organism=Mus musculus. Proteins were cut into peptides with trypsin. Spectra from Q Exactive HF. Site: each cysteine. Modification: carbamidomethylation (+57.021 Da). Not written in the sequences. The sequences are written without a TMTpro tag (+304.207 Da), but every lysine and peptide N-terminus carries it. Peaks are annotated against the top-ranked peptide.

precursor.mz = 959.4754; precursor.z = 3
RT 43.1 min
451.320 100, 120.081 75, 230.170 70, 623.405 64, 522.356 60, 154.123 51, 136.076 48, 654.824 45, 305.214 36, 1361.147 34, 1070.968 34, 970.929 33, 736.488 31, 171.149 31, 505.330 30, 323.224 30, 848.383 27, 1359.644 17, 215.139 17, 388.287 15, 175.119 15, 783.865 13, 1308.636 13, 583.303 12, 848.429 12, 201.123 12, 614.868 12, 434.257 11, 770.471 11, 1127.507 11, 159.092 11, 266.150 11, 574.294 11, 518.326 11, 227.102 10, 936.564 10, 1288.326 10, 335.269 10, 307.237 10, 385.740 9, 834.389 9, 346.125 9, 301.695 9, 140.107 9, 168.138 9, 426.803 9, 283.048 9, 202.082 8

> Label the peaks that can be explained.
* 215.139 = LT internal
* 305.214 = tag ion
* 434.257 = b1+
* 451.320 = y1+
* 505.330 = y2-NH3+
* 522.356 = y2+
* 623.405 = y3+
* 654.824 = b8++
* 736.488 = y4+
* 783.865 = b10++
* 848.383 = b11++
* 936.564 = y6+
* 970.929 = b13++
* 1070.968 = b15++
* 1127.507 = b16++
* 1308.636 = b8+

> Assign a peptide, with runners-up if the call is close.
EMTERLEDEEEMNAELTAK (0.99)

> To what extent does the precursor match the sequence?
The theoretical value, m/z 959.4765, yields a relative error of -1.1 ppm.

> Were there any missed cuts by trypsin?
Cleavage did not occur after R5; the total is 1.

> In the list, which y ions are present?
y1, y2, y3, y4 and y6.